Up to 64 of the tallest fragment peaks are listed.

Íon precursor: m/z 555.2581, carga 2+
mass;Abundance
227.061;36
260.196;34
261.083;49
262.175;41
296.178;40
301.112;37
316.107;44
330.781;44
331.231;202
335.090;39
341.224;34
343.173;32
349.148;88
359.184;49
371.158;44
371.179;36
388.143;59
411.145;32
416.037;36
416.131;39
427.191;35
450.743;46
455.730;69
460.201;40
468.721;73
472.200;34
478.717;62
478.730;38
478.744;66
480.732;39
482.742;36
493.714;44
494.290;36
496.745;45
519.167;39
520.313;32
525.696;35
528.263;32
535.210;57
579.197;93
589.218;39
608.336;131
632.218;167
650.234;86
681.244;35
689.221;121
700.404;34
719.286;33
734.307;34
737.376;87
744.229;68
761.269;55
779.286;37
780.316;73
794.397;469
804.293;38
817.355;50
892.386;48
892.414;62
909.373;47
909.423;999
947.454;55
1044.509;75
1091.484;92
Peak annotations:
260.196  y2
331.231  y3
494.290  y4
608.336  y5
737.376  y6
794.397  y7
909.423  y8
316.107  b3
761.269  b7-H2O
301.112  int. GEN
349.148  int. NYA
Best hit: AEDGENYAIK, near certain
PTMs: none; Elemental formula: C47H72N12O19; Calculated mass: 1108.5037 Da; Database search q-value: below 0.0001; Source protein: Tubulin-specific chaperone A (TBCA, P48427); Location: 42-51; Precursor neutral mass: 1108.502 Da; Order taken from the database: A1-E2, I9-K10

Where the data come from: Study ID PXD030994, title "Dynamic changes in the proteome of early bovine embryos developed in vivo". Sample species: Bos taurus. Embryo pools lysed, reduced, alkylated and Trypsin/LysC digested with PreOmics iST kit; one embryo-equivalent (~300 ng) on Aurora C18 nanoLC column, 120 min gradient, timsTOF Pro DDA-PASEF; spectral counting quantification. Conditions of this sample: strain: Holstein (donor dams); material: pooled embryos; setting: developed in vivo; time: blastocyst. Digestion enzyme: trypsin. Analysis was carried out on timsTOF Pro.